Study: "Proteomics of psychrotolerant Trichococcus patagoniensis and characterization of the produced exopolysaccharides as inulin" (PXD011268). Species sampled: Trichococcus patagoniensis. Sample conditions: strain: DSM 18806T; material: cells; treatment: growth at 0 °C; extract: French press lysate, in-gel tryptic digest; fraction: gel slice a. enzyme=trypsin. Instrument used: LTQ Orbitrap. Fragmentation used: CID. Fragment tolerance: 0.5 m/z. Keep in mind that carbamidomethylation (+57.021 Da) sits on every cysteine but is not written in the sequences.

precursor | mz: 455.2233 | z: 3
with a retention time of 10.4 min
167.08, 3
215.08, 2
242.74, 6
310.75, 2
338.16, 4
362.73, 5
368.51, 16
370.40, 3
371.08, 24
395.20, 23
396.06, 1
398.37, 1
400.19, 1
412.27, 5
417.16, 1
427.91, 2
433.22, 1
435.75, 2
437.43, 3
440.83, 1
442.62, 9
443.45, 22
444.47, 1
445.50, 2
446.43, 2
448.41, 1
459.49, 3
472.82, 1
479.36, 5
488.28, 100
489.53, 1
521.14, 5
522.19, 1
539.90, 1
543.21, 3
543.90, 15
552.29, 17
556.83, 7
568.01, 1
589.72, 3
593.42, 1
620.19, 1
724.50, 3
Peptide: EMQGENESLKAK 0.99
Mods: none; Calculated monoisotopic mass: 1362.6449 Da; Precursor error: +2.3 ppm; Cleavages seen: 4 of 11; Protein's organism: Trichococcus patagoniensis; Measured neutral mass: 1362.648 Da; Stretches of unproven order: E1-M2, G4-E5, E7-K12
Fragment matches: y6++ at 338.16 | y7++ at 395.20 | y9++ at 488.28 | y10++ at 552.29 | y10+++ at 368.51 | b3-H2O at 371.08